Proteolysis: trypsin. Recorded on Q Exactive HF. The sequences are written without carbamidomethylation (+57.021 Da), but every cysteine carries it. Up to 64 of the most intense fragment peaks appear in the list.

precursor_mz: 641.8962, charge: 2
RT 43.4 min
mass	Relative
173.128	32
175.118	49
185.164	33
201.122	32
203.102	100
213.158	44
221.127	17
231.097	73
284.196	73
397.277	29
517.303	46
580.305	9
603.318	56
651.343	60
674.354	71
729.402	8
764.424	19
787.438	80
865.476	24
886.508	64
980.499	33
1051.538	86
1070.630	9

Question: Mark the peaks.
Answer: y(1) at 175.12, a(2) at 185.16, b(2) at 213.16, b(3) at 284.20, b(4) at 397.28, y(6) at 603.32, y(7) at 674.35, y(8) at 787.44, y(9) at 886.51, y(11) at 1070.63

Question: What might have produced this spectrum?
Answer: VLAIVLAGGEGKR (0.99)

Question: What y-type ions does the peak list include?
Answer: y1, y6, y7, y8, y9 and y11.

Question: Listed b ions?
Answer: b2, b3 and b4.

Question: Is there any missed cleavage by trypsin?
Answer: The count is 1, after K12.

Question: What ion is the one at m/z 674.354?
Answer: The ion observed at m/z 674.354 is y(7). It represents the last 7 residues (AGGEGKR), charge 1+.